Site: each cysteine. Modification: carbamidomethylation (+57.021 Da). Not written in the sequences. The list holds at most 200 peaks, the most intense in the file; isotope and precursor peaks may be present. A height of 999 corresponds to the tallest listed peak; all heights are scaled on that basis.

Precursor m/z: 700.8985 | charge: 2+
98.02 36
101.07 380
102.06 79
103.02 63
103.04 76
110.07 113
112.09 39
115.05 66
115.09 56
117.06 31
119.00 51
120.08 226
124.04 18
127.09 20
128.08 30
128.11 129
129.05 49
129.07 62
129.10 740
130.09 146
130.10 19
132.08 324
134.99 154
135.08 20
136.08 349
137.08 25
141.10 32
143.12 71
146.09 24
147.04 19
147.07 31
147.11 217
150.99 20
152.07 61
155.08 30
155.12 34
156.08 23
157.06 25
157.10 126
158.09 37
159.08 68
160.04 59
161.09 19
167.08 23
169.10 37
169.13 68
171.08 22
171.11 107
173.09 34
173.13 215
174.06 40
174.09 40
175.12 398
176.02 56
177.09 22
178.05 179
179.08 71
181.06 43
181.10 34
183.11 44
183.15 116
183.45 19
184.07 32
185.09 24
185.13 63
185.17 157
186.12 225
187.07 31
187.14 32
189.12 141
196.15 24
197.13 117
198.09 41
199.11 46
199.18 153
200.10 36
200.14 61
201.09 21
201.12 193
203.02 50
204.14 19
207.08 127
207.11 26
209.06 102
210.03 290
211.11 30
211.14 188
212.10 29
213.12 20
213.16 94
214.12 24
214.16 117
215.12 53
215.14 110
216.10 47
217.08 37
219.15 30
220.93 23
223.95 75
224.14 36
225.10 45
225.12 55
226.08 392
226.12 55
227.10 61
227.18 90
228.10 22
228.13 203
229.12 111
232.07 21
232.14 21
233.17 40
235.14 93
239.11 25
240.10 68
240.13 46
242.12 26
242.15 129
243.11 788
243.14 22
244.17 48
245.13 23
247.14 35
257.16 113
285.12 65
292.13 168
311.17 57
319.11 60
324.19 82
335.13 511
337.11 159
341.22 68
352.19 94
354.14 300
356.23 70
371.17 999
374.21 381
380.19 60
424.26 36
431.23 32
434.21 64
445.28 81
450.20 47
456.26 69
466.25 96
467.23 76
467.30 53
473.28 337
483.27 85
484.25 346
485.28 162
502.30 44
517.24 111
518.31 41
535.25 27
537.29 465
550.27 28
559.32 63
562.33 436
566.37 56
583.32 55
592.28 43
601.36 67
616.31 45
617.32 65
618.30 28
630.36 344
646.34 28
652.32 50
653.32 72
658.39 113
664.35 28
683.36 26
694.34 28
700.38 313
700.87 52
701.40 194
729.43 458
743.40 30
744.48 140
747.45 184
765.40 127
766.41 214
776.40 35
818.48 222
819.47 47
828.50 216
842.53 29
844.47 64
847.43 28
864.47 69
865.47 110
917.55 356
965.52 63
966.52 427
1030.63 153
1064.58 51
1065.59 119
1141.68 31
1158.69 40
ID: NQQIVAGKPLYVA
Chance of being right: 99%
Mods: none; Elemental formula: C64H105N17O18; Calculated mass: 1399.7823 Da; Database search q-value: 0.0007; Protein: Polyadenylate-binding protein, cytoplasmic and nuclear (PAB1, P04147); Organism: Saccharomyces cerevisiae; Precursor neutral mass: 1399.782 Da; Specificity: one end was not made by the enzyme; Order not shown by the fragments: N1-Q2, G7-K8, P9-L10, V12-A13
Marked peaks:
Q immonium: 101.07
Y immonium: 136.08
Y immonium isotope: 137.08
y2-H2O: 171.11
y2: 189.12
a2: 215.12
b2-H2O: 225.10
b2-NH3: 226.08
int VAG: 228.13
b2: 243.11
int AGK: 257.16
int QIV: 341.22
y3: 352.19
b3-NH3: 354.14
int VAGK: 356.23
b3: 371.17
int PLY: 374.21
a4: 456.26
b4-NH3: 467.23
int PLYV: 473.28
b4: 484.25
y5: 562.33
b5: 583.32
y7: 747.45
y8: 818.48
y9: 917.55
y10: 1030.63
y11: 1158.69

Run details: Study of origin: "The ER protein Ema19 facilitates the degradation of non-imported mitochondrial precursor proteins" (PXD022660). The study's record names Chlamydomonas reinhardtii and Saccharomyces cerevisiae. Experimental condition: material: cell lysate; medium: full medium with 2% glucose; extract: GFP-Trap co-immunoprecipitation, on-bead tryptic digest. The proteins were cleaved with trypsin. Acquisition instrument: Q Exactive HF. The software merged each recognised isotope cluster into one peak at charge 1.